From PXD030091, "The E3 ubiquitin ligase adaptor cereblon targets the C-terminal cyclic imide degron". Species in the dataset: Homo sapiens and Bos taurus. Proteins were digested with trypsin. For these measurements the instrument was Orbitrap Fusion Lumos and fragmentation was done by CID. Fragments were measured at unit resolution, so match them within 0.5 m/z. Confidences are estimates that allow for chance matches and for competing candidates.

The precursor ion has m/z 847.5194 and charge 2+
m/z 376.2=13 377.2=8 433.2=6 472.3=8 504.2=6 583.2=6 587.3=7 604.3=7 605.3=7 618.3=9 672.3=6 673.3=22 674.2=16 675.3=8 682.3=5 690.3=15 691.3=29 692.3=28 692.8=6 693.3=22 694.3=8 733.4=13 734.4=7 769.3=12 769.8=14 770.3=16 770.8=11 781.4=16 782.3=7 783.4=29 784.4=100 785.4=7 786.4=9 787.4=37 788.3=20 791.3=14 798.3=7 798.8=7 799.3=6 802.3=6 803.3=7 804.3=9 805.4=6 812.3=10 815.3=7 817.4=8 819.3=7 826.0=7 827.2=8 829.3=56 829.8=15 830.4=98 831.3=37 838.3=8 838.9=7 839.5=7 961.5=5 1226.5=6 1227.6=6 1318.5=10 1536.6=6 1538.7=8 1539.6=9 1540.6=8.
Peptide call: (+229.16)-THHQK(+229.16)VEK(+229.16)
Match confidence: very likely, 90%
PTMs: a TMT 6/10/11-plex tag on the N-terminus, a TMT 6/10/11-plex tag on K5 and a TMT 6/10/11-plex tag on K8; Backbone bonds with an ion: 5 of 7; Organism: Homo sapiens; Precursor neutral mass: 1693.024 Da; Order taken from the database: T1-H2, V6-E7
Peak identities: 376.2 y1 | 604.3 y3 | 605.3 b3 | 733.4 b4 | 734.4 b4 iso1 | 838.3 parent-H2O++ | 961.5 y4 | 1226.5 y6 | 1318.5 b7